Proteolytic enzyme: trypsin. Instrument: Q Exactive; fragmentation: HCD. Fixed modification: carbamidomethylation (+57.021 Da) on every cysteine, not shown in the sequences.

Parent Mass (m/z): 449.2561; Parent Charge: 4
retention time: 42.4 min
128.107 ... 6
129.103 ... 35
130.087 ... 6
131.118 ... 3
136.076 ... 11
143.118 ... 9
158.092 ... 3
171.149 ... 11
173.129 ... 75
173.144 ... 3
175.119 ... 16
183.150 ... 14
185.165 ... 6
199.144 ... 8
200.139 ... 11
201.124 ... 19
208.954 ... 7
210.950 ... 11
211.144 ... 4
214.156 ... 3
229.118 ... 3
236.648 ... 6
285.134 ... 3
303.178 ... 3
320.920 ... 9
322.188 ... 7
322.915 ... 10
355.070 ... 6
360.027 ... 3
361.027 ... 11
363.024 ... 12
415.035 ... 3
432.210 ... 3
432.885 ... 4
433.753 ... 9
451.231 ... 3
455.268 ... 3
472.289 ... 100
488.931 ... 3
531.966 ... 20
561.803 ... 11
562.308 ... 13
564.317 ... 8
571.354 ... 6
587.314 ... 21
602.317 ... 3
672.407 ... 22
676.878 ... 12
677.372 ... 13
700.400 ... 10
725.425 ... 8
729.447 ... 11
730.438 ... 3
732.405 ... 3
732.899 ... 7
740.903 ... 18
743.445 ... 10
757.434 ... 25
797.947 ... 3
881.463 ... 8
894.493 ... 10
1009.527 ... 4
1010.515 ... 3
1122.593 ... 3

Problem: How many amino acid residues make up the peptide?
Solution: Residue count: 15.

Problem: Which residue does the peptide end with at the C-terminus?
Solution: Residue: arginine (R).

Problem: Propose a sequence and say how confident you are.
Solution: TVLQYRPVHIDPISR
Estimated probability: 0.99

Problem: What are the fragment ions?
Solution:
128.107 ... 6 ?
129.103 ... 35 ?
130.087 ... 6 ?
131.118 ... 3 ?
136.076 ... 11 immonium Y
143.118 ... 9 ?
158.092 ... 3 y1-NH3+
171.149 ... 11 ?
173.129 ... 75 a2+
173.144 ... 3 ?
175.119 ... 16 y1+
183.150 ... 14 internal PI-CO
185.165 ... 6 ?
199.144 ... 8 ?
200.139 ... 11 ?
201.124 ... 19 b2+
208.954 ... 7 ?
210.950 ... 11 ?
211.144 ... 4 internal PI
214.156 ... 3 ?
229.118 ... 3 internal ID
236.648 ... 6 y4++
285.134 ... 3 ?
303.178 ... 3 ?
320.920 ... 9 ?
322.188 ... 7 ?
322.915 ... 10 ?
355.070 ... 6 ?
360.027 ... 3 ?
361.027 ... 11 ?
363.024 ... 12 ?
415.035 ... 3 ?
432.210 ... 3 ?
432.885 ... 4 ?
433.753 ... 9 ?
451.231 ... 3 ?
455.268 ... 3 ?
472.289 ... 100 y4+
488.931 ... 3 ?
531.966 ... 20 y13+++
561.803 ... 11 ?
562.308 ... 13 ?
564.317 ... 8 ?
571.354 ... 6 ?
587.314 ... 21 y5+
602.317 ... 3 ?
672.407 ... 22 ?
676.878 ... 12 y11++
677.372 ... 13 ?
700.400 ... 10 y6+
725.425 ... 8 ?
729.447 ... 11 ?
730.438 ... 3 ?
732.405 ... 3 ?
732.899 ... 7 ?
740.903 ... 18 y12++
743.445 ... 10 ?
757.434 ... 25 ?
797.947 ... 3 ?
881.463 ... 8 ?
894.493 ... 10 ?
1009.527 ... 4 ?
1010.515 ... 3 ?
1122.593 ... 3 ?

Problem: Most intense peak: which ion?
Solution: m/z 472.289 = y4+; the last 4 residues (PISR), charge 1+.

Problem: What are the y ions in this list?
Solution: y1, y4, y5, y6, y11, y12 and y13.

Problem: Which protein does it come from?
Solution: RNA-binding protein 12B (RBM12B, Q8IXT5), residues 346 to 360.